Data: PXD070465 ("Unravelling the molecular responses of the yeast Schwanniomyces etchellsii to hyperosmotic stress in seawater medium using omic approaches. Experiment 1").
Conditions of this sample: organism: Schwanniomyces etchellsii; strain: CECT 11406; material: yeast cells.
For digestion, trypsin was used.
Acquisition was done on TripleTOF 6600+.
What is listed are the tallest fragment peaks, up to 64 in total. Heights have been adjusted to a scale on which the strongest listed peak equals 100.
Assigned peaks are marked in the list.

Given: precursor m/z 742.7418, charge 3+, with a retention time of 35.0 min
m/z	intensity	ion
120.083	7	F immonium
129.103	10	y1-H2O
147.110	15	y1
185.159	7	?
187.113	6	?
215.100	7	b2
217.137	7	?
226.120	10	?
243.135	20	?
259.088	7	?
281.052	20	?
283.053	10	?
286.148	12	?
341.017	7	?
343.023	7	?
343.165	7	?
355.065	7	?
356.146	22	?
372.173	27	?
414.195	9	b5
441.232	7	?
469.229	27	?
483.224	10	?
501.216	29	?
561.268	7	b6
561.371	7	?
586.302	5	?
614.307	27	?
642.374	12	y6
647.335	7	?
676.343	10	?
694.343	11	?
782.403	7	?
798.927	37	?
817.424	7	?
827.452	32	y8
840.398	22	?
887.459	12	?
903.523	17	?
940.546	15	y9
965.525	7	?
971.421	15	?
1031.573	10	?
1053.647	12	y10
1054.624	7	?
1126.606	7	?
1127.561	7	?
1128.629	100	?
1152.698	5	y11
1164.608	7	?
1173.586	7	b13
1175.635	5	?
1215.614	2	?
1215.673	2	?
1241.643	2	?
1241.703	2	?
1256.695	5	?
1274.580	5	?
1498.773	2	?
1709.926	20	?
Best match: DVAAGFVGGATQVLIGQPADLVK
Probability: 90%
Not ruled out: -
PTMs: none
Elemental formula: C100H164N26O31
Calculated monoisotopic mass: 2225.2056 Da
Mass error: -0.9 ppm
Intensity explained: 18%
Backbone bonds with an ion: 9 of 22
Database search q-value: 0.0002
Neutral mass: 2225.204 Da
Order not fixed by the main ion series: D1-V2, A3-G5, V7-Q12, G16-Q17, P18-V22